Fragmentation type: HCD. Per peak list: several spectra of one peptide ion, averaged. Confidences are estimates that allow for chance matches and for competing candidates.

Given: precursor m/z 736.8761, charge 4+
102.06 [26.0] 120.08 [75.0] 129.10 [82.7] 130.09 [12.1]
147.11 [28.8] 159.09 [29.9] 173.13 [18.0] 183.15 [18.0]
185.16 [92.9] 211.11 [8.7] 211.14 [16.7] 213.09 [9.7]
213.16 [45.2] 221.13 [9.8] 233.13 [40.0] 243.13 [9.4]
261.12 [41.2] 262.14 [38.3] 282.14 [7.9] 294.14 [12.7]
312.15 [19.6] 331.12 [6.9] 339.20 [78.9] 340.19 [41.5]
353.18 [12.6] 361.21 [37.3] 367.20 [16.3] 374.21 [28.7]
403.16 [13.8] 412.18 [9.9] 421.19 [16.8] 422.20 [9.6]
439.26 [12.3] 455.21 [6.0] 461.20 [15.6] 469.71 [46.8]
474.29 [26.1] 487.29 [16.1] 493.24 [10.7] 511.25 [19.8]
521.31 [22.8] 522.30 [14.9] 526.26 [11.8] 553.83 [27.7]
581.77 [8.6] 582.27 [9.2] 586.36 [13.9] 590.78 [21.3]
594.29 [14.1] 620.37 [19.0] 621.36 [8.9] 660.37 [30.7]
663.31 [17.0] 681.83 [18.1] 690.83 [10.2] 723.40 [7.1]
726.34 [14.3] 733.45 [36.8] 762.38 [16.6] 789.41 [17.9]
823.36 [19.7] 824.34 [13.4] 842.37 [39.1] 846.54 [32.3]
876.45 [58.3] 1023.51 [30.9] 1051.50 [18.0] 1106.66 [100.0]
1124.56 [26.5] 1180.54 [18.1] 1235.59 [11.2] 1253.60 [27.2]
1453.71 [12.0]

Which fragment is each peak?
y1 +K 147.11
y2 +D 262.14
y3 +V 361.21
y4 +I 474.29
y5 +W 660.37
y6 +E 789.41
y7 +S 876.45
y8 +F 1023.51
y9 +T 1124.56
y10 +E 1253.60
y12 +TV 1453.71
b2 +IV 213.16
b8 723.40
y1-18 129.10
y1-17 130.09
y10-18 1235.59
a2 185.16
internal PPS 282.14
internal TND 331.12
internal PLE 340.19
internal PPSA 353.18
internal SEW 403.16
internal PLEV 439.26
internal DPLE 455.21
internal PPSASA 511.25
immonium E 102.06
immonium F 120.08
immonium W 159.09

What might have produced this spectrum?
IVPPSASATNDPLEVTVETFSEWIVDK, very high

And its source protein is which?
Mannitol-1-phosphate 5-dehydrogenase (mtlD, P09424), residues 160 to 186.

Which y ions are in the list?
y1, y2, y3, y4, y5, y6, y7, y8, y9, y10 and y12.

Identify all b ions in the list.
b2 and b8.